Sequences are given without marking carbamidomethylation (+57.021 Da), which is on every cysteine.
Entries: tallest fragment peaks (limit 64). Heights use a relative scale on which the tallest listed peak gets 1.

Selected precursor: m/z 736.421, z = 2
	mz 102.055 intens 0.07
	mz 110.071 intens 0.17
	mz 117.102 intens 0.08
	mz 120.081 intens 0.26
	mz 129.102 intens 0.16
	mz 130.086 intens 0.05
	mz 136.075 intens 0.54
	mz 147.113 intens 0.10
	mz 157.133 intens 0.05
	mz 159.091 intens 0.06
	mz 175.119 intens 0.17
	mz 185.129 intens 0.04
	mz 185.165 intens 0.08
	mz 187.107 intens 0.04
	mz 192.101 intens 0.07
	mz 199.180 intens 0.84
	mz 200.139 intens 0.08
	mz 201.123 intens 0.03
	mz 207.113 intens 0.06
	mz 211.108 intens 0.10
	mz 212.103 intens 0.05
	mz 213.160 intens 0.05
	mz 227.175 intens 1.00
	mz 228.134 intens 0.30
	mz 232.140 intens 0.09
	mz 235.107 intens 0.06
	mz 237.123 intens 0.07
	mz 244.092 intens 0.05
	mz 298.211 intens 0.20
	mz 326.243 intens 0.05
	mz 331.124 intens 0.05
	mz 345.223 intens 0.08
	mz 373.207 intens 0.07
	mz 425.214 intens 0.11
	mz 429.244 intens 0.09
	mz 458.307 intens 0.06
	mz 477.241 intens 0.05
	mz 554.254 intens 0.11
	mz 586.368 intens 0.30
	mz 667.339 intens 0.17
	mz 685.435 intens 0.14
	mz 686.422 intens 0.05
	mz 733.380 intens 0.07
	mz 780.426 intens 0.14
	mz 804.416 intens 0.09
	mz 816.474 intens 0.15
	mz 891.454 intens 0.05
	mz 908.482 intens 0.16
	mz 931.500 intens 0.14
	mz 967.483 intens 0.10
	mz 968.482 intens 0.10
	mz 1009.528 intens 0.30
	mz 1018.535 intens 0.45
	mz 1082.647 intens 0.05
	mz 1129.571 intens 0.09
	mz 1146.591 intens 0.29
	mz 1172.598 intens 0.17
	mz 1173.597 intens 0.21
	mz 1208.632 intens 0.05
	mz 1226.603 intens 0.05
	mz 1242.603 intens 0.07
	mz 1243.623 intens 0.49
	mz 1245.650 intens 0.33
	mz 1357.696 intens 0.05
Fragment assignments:
* 175.119 = y1
* 232.140 = y2
* 345.223 = y3
* 458.307 = y4
* 586.368 = y6
* 685.435 = y7
* 816.474 = y8
* 931.500 = y9
* 1018.535 = y10
* 1146.591 = y11
* 1245.650 = y12
* 227.175 = b2
* 326.243 = b3
* 1129.571 = y11-NH3
* 199.180 = a2
* 157.133 = int. AI-CO
* 185.129 = int. AI
* 185.165 = int. LV-CO
* 200.139 = int. VQ-CO
* 213.160 = int. LV
* 228.134 = int. VQ
* 331.124 = int. QSD
Suggested sequence: ILVQSDMVGAIIGR, very high
Theoretical neutral mass: 1470.8228 Da; Cleavages seen: 11 of 13
Probably mixed in: ILAYTQLLESYR (2+), giving b3 298.211, y3 425.214, y4 554.254, y5 667.339, y6 780.426, y7 908.482, y8 1009.528, y9 1172.598, y10 1243.623

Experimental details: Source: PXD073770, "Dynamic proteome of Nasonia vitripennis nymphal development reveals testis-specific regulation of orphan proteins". The sample derives from Nasonia vitripennis. The enzyme used for digestion was trypsin. Measurements were performed with Q Exactive HF as the instrument.